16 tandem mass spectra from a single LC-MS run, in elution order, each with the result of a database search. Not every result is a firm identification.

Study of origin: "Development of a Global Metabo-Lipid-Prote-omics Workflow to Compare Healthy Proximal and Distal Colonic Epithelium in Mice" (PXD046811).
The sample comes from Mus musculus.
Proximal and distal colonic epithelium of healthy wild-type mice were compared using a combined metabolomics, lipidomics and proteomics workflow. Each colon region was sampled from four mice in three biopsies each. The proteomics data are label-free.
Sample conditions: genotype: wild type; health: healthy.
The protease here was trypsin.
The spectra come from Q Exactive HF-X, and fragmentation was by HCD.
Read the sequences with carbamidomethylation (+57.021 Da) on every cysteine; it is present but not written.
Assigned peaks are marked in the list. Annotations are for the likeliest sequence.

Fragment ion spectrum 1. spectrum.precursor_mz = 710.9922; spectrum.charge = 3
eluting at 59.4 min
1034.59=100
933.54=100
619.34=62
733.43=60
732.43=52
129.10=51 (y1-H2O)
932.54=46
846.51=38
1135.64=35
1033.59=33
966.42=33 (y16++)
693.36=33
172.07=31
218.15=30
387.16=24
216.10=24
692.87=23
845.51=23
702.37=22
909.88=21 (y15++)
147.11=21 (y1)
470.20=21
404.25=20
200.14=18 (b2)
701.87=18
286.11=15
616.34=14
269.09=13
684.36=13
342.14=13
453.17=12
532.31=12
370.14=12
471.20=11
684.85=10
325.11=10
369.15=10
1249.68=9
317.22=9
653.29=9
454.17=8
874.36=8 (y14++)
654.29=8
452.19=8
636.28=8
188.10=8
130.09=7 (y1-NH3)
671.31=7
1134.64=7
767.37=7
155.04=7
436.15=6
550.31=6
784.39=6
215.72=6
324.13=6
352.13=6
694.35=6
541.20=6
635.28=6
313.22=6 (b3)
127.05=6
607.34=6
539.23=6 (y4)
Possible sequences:
1) AKLAEQAERYDDMATCMK, probability 0.90
Backbone bonds with an ion: 5 of 17; Protein match: 14-3-3 protein theta (Ywhaq, P68254); Taxon: Mus musculus
Likely co-fragmented peptide: GNNTTSLLSQSVAK, 2+, precursor 710.38. Ions: b2 172.07, y2 218.15, b3 286.11, y3 317.22, b4 387.16, y4 404.25, y5 532.31, y6 619.34, y7 732.43, y8 845.51, y9 932.54, y10 1033.59, y11 1134.64

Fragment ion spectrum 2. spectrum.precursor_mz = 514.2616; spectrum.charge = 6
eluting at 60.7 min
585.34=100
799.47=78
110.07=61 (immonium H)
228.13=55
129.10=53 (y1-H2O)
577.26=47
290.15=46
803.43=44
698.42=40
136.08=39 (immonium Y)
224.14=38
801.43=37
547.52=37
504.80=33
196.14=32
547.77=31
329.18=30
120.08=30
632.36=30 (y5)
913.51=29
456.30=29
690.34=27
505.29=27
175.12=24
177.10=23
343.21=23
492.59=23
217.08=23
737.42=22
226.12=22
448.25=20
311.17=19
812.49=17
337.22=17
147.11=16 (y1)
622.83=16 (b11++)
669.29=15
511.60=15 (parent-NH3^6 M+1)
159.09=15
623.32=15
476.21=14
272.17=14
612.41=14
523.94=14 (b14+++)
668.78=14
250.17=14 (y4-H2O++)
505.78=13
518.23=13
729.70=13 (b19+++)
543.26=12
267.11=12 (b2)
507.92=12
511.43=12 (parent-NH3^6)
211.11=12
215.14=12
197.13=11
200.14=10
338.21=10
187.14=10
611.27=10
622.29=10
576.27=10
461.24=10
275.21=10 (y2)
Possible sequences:
1) HEVLKENGVTHPIDYHTTDYVDEIKK, probability 0.90
Backbone bonds with an ion: 7 of 25; Protein match: Synaptic vesicle membrane protein VAT-1 homolog (Vat1, Q62465); Taxon: Mus musculus
Likely co-fragmented peptide: INTIEIAPR, 2+, precursor 513.80. Ions: y1 175.12, b2 228.13, y2 272.17, b3 329.18, y3 343.21, y4 456.30, y5 585.34, y6 698.42, y7 799.47, y8 913.51

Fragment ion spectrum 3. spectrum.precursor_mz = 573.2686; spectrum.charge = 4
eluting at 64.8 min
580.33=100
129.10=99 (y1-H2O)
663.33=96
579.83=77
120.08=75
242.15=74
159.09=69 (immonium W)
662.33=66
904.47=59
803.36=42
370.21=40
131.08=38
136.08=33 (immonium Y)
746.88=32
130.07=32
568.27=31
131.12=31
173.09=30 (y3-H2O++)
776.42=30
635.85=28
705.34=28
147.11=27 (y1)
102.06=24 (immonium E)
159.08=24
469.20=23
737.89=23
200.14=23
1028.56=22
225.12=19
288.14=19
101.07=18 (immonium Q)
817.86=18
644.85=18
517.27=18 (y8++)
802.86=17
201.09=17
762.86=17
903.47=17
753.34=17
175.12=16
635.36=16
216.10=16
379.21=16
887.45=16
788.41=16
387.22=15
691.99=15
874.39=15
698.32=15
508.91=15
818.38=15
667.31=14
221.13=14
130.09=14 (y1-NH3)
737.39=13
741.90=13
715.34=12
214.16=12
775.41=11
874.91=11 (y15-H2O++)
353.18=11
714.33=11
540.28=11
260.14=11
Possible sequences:
1) KYTMGDAPDYDRSQWLSEK, probability 0.60
2) other, probability 0.40
Likely co-fragmented peptide: LQQLPADFGR, 2+, precursor 572.81. Ions: y1 175.12, b2 242.15, b3 370.21, y3 379.21, y6 662.33, y7 775.41, y8 903.47

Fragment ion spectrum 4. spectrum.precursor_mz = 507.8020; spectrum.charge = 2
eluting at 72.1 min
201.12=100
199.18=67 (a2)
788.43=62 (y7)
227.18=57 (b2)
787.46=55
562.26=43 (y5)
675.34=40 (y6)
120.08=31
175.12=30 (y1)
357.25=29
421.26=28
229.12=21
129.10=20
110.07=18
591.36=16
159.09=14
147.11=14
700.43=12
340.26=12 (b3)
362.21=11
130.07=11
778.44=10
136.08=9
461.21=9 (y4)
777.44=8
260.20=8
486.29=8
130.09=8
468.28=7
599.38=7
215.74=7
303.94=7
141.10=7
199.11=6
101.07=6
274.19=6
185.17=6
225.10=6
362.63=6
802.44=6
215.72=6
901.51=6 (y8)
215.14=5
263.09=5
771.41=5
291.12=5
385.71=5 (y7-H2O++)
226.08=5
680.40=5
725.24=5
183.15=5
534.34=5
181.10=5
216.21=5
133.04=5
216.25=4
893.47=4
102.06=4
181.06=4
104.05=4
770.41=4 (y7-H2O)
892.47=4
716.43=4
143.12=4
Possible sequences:
1) LLLLTNGDR, probability 0.99
Backbone bonds with an ion: 6 of 8; Protein match: N-acylneuraminate-9-phosphatase (Nanp, Q9CPT3); Taxon: Mus musculus
Likely co-fragmented peptide: DLSTIEPLK, 2+, precursor 508.29. Ions: y1 147.11, b2 229.12, y2 260.20, y3 357.25, y4 486.29, y5 599.38, y6 700.43, y7 787.46

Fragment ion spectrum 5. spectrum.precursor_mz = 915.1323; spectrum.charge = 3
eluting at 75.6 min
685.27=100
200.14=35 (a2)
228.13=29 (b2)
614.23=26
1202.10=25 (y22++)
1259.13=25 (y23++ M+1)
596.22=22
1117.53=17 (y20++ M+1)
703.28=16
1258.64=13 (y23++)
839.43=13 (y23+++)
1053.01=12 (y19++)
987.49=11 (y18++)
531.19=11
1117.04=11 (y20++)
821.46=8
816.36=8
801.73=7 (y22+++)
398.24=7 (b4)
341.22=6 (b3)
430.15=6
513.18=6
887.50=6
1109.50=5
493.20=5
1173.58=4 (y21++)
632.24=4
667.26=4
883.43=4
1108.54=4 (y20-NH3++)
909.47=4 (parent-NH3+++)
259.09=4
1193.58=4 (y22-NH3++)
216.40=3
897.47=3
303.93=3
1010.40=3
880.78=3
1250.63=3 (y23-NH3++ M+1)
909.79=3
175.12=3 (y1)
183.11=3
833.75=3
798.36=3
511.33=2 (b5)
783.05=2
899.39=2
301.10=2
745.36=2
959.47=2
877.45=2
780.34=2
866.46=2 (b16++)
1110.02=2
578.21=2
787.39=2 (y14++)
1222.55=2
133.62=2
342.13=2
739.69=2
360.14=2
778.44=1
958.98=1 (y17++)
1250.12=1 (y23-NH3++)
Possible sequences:
1) NIIGLQMGTNKFASQQGMTAYGTRR, probability 0.90
Backbone bonds with an ion: 10 of 24; Protein match: Calponin-1 (Cnn1, Q08091); Taxon: Mus musculus

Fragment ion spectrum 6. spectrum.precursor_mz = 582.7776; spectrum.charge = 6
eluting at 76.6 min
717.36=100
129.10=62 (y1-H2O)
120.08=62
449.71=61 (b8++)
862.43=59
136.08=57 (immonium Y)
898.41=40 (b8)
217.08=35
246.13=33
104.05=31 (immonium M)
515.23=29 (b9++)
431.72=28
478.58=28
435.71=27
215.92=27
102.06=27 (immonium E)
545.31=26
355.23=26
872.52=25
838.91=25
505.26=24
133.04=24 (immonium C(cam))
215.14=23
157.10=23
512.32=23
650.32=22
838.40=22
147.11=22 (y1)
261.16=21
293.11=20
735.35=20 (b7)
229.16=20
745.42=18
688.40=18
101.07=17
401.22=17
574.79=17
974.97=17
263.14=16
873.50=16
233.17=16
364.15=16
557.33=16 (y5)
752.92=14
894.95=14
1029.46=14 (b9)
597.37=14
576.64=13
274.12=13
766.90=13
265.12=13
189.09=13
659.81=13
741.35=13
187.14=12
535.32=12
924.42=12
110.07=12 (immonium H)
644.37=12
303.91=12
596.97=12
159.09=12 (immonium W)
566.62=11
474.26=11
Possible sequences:
1) RPHETGGYMLECLCLGNGKGEWTCKPIAEK, probability 0.60
2) other, probability 0.40

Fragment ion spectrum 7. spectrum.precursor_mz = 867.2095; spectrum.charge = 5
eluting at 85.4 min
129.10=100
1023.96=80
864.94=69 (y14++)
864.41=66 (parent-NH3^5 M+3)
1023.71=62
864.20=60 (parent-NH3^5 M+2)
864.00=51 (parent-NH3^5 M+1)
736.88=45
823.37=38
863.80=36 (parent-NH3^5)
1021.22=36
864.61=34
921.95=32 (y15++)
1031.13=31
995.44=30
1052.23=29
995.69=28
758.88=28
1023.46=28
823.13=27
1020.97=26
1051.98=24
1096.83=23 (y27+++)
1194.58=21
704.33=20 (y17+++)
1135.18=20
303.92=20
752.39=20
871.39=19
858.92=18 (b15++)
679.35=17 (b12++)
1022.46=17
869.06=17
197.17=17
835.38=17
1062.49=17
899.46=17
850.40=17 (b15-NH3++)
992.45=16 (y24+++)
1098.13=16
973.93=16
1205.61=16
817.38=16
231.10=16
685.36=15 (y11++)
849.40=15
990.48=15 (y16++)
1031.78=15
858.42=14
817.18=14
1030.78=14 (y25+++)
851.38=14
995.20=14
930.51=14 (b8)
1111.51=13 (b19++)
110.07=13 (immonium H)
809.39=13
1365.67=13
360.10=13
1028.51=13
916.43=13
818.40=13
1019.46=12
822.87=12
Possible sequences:
1) KILSACEKNPTDACQLNYDMHNPFDICAASYRPIYR, probability 0.90
Backbone bonds with an ion: 10 of 35; Protein match: Coatomer subunit alpha (Copa, Q8CIE6); Taxon: Mus musculus

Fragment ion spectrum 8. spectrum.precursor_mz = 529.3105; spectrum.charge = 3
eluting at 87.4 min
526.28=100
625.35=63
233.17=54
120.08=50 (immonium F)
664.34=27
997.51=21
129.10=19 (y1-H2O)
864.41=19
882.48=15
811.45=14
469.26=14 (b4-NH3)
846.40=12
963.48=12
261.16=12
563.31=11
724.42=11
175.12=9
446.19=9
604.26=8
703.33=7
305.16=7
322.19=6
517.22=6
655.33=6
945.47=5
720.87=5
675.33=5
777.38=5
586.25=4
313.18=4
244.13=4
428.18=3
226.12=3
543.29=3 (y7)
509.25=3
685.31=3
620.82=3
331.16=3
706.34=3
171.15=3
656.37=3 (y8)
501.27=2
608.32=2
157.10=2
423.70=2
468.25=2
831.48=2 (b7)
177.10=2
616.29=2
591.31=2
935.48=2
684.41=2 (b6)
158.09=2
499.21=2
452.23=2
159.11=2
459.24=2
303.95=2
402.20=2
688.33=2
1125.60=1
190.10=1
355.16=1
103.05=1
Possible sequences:
1) M[+15.9949]KPLVVFVLGGPGAGK, probability 0.65
2) other, probability 0.35
Likely co-fragmented peptide: FISDKDASVVGFFR, 3+, precursor 529.94. Ions: y1 175.12, b2 261.16, y2 322.19, y4 526.28, b5 591.31, y5 625.35, b6 706.34, y6 724.42, b7 777.38, y7 811.45, b8 864.41, y8 882.48, b9 963.48, y9 997.51, y10 1125.60

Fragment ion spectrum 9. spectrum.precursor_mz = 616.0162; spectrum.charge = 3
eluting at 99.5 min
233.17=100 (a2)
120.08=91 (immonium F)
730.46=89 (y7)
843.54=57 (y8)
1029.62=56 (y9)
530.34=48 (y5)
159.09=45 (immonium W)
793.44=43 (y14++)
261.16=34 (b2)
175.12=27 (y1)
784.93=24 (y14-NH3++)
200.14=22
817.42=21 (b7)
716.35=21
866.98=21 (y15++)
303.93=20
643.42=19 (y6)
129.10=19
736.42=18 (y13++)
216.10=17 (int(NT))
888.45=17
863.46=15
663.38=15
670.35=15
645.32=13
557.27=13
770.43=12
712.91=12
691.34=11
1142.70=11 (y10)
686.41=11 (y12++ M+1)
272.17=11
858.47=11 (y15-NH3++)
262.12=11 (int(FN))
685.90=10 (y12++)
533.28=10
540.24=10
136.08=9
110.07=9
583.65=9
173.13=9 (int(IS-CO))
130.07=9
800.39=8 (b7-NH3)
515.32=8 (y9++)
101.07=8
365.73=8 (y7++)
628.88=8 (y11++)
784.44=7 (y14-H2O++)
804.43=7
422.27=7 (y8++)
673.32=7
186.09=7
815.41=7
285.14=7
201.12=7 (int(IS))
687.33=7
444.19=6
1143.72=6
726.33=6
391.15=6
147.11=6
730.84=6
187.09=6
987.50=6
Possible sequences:
1) IFNTNNLWISLGAVKR, probability 0.99
Backbone bonds with an ion: 12 of 15; Protein match: UTP--glucose-1-phosphate uridylyltransferase (Ugp2, Q91ZJ5); Taxon: Mus musculus
Likely co-fragmented peptide: FHVNFAVGQDDGADVAFHFNPR, 4+, precursor 615.79. Ions: y2 272.17, b2 285.14, y4 533.28, b5 645.32, y5 670.35, b6 716.35, y7 888.45

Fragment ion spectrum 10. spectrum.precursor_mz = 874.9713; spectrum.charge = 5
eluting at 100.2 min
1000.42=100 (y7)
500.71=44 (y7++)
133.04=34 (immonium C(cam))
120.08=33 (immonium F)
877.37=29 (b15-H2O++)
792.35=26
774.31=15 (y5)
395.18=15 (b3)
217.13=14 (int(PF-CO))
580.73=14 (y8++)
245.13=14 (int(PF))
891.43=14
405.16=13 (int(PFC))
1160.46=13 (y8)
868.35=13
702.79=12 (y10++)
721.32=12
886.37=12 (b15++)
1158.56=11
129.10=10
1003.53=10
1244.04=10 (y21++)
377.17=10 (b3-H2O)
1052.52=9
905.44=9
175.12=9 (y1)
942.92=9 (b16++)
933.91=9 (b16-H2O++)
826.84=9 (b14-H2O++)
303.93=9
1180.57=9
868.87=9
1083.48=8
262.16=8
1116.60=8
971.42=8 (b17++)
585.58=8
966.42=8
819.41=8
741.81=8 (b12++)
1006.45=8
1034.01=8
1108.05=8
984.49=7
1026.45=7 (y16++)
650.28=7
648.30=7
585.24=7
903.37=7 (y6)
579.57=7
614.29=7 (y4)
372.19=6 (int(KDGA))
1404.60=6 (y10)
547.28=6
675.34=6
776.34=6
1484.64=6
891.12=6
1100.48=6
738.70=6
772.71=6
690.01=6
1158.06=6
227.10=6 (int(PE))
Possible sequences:
1) AWHPEHFLCSGCSTTLGGSSFFEKDGAPFCPECYFER, probability 0.90
Backbone bonds with an ion: 13 of 36; Protein match: Transforming growth factor beta-1-induced transcript 1 protein (Tgfb1i1, Q62219); Taxon: Mus musculus

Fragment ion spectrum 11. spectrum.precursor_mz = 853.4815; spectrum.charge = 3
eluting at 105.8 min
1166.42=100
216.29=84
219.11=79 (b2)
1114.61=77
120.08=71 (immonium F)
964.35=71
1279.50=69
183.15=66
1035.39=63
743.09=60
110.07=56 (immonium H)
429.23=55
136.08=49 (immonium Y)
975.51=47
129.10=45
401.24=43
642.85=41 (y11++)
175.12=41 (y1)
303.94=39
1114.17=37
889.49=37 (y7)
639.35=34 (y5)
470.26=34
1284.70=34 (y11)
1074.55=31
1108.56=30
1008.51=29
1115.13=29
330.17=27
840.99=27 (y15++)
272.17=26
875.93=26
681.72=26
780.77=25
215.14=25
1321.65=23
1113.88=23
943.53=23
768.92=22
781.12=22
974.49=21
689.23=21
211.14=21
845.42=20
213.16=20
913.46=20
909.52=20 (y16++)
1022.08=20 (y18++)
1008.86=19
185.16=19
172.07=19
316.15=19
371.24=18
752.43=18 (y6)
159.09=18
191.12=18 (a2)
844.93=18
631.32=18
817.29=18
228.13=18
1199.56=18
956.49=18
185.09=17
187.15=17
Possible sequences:
1) FALPSPQHILGLPIGQHIYLSTR, probability 0.90
Backbone bonds with an ion: 9 of 22; Protein match: NADH-cytochrome b5 reductase 3 (Cyb5r3, Q9DCN2); Taxon: Mus musculus

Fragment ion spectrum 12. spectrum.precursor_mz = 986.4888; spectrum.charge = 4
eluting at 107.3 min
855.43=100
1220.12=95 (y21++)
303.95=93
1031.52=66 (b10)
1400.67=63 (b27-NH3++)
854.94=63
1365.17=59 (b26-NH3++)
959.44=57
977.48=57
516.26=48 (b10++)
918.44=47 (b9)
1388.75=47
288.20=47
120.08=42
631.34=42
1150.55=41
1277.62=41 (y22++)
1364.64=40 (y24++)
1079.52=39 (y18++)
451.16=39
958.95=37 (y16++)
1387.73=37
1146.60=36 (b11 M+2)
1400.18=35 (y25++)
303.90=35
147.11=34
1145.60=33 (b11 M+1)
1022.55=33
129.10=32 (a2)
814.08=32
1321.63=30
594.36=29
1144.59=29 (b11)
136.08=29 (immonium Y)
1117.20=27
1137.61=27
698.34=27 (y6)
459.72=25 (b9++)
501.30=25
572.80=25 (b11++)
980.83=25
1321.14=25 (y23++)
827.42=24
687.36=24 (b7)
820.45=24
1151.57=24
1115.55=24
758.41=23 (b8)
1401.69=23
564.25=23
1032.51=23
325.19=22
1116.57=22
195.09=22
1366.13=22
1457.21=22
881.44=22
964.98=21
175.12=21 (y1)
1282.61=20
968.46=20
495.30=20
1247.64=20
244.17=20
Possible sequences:
1) VGSKSEVACLLASSDPLAQISEDKPYAELWMGTHPR, probability 0.90
Backbone bonds with an ion: 13 of 35; Protein match: Mannose-6-phosphate isomerase (Mpi, Q924M7); Taxon: Mus musculus

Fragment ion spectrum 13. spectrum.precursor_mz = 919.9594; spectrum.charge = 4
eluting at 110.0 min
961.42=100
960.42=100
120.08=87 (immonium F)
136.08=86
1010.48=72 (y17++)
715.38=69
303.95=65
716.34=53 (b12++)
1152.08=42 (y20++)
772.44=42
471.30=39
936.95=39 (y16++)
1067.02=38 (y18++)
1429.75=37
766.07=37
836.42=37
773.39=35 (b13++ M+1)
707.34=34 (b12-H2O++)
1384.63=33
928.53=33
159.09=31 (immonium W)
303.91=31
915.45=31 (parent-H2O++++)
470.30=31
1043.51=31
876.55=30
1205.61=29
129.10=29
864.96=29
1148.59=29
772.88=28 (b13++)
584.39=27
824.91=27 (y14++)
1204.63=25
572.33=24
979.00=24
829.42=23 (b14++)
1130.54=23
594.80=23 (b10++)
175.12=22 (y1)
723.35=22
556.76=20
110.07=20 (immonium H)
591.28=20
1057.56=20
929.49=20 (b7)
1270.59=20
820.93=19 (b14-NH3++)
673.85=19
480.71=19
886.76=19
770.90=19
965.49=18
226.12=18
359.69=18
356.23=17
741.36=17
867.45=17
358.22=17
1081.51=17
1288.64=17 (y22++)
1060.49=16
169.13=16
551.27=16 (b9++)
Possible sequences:
1) IRFHDFLGDSWGILFSHPRDFTPVCTTELGR, probability 0.90
Backbone bonds with an ion: 10 of 30; Protein match: Peroxiredoxin-6 (Prdx6, O08709); Taxon: Mus musculus
Likely co-fragmented peptide: GM[+15.9949]NALHVLEMSANPLENNGIEPGAFEGVTVFHIR, 4+, precursor 920.71. Ions: y4 572.33, y6 772.44, y8 928.53, b12 1270.59, b13 1384.63, y13 1429.75

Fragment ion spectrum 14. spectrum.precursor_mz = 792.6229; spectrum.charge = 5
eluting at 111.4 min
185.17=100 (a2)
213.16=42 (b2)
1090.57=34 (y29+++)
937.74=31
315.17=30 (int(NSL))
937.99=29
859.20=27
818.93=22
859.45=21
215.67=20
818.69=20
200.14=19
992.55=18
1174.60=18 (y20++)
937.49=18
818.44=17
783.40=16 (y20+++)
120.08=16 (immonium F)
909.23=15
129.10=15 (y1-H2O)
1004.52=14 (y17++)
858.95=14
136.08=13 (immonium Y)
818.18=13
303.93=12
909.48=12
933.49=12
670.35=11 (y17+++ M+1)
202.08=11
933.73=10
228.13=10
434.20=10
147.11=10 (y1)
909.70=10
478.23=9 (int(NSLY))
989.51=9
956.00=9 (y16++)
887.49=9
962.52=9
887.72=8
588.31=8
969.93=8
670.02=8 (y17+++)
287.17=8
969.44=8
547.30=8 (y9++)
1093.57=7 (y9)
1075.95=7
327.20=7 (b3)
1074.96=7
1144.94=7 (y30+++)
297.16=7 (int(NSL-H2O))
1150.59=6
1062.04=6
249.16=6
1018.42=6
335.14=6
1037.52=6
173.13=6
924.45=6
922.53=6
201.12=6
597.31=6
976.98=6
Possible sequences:
1) LVNSLYPEGSKPVKVPENPPSMVFKQMEQVAQFLK, probability 0.90
Backbone bonds with an ion: 9 of 34; Protein match: Transgelin (Tagln, P37804); Taxon: Mus musculus

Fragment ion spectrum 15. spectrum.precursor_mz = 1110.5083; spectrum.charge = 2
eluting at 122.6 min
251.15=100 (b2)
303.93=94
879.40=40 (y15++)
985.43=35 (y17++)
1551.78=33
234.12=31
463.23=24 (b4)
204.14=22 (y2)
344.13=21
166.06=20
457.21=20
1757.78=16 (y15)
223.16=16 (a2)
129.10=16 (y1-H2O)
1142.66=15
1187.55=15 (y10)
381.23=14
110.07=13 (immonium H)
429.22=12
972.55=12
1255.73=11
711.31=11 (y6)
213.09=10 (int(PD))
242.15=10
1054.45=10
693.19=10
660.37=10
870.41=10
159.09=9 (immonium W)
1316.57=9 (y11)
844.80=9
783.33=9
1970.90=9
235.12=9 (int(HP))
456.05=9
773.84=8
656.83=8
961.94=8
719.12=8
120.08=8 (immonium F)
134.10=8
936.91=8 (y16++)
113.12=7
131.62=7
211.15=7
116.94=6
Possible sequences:
1) LHPDPGTWESFLENFMDGK, probability 0.90
Backbone bonds with an ion: 7 of 18

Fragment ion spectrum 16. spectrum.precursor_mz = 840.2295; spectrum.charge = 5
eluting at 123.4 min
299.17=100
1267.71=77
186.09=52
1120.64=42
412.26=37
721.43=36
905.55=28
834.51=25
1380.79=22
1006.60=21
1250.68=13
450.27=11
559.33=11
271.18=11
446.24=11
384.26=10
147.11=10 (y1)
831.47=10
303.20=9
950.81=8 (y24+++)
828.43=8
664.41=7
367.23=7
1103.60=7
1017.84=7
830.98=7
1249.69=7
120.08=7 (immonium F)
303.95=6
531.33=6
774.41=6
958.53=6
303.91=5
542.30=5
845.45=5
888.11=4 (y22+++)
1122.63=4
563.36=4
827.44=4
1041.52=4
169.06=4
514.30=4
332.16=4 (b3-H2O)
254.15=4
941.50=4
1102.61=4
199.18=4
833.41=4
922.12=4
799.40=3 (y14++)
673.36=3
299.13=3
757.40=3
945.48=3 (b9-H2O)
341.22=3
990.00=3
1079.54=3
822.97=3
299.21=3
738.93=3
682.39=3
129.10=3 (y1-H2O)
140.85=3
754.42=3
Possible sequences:
1) YSVWIGGSILASLSTFQQM[+15.9949]WISKPEYDEAGPSIVHRK, probability 0.60
2) other, probability 0.40
Likely co-fragmented peptide: ANIIFNTALGTIFGVK, 2+, precursor 839.98. Ions: b2 186.09, b3 299.17, y3 303.20, b4 412.26, y4 450.27, b5 559.33, y5 563.36, y6 664.41, b6 673.36, y7 721.43, b7 774.41, y8 834.51, b8 845.45, y9 905.55, b9 958.53, y10 1006.60, y11 1120.64, y12 1267.71, y13 1380.79